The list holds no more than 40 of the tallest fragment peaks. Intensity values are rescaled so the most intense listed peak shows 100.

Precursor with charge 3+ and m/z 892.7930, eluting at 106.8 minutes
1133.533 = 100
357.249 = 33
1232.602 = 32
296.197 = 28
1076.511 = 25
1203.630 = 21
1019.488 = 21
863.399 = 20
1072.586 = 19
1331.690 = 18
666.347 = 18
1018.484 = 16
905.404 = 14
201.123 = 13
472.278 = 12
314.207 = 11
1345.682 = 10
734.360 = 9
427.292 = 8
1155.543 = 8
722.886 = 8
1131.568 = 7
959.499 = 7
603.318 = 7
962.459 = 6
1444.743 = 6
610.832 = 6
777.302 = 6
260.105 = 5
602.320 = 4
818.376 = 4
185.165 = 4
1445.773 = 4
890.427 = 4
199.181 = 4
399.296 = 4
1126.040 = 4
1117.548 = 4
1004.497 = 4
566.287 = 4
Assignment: VTIISSDKDLMQLVGGGVEMMDPIK
ID confidence: 99%
Mods: none
Precursor mass error: -0.5 ppm
Precursor neutral mass: 2675.357 Da
Ions assigned:
ion	m/z
y3	357.249
y4	472.278
y5	603.318
y6	734.360
y7	863.399
y8	962.459
y9	1019.488
y10	1076.511
y11	1133.533
y12	1232.602
y13	1345.682
b2	201.123
b3	314.207
b4	427.292
b9	959.499
b10	1072.586
b11	1203.630
b11(2+)	602.320
b12	1331.690
b12(2+)	666.347
b13(2+)	722.886
b3-H2O	296.197
a4	399.296
internal MQ	260.105

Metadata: The origin of the sample is Paracoccus denitrificans SD1. Peptides were produced with trypsin as the protease. Mass spectrometer Orbitrap Exploris 480, fragmentation HCD.